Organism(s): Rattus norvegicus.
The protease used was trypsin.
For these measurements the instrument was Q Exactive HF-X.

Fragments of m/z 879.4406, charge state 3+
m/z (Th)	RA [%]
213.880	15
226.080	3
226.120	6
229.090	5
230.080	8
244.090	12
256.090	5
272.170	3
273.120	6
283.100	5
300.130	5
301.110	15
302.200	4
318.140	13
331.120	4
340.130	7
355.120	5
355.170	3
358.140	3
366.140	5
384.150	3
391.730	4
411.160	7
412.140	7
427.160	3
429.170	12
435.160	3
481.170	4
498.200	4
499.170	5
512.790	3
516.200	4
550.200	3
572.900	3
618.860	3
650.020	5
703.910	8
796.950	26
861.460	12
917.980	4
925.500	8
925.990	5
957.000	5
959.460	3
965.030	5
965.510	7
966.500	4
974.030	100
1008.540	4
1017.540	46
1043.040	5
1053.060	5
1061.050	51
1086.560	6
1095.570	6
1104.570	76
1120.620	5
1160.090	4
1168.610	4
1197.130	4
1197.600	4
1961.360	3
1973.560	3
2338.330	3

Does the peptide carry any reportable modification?
No, nothing to report.

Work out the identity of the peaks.
| m/z | ion |
|---|---|
| 272.170 | y2 +PR |
| 391.730 | y7^2 |
| 512.790 | y9^2 +NQ |
| 618.860 | y11^2 +VL |
| 703.910 | y13^2 +AV |
| 796.950 | y15^2 +GE |
| 861.460 | y16^2 +E |
| 925.500 | y17^2 +Q |
| 974.030 | y18^2 +P |
| 1017.540 | y19^2 +S |
| 1061.050 | y20^2 +S |
| 1104.570 | y21^2 +S |
| 1168.610 | y22^2 +Q |
| 1197.130 | y23^2 +G |
| 244.090 | b3 +AGD |
| 301.110 | b4 +G |
| 429.170 | b5 +Q |
| 516.200 | b6 +S |
| 1120.620 | y10-17 |
| 965.030 | y18-18^2 |
| 965.510 | y18-17^2 |
| 1008.540 | y19-18^2 |
| 1095.570 | y21-18^2 |
| 1160.090 | y22-17^2 |
| 226.080 | b3-18 |
| 283.100 | b4-18 |
| 411.160 | b5-18 |
| 412.140 | b5-17 |
| 498.200 | b6-18 |
| 499.170 | b6-17 |
| 273.120 | a4 |
| 300.130 | internal-NQG |

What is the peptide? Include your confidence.
* AGDGQSSSPQEGEAVVLNQGPTVRPR	0.99

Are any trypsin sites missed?
No missed sites.

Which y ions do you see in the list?
y2, y7, y9, y11, y13, y15, y16, y17, y18, y19, y20, y21, y22 and y23.

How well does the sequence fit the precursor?
With a calculated m/z of 879.4389, the error comes to +1.9 ppm.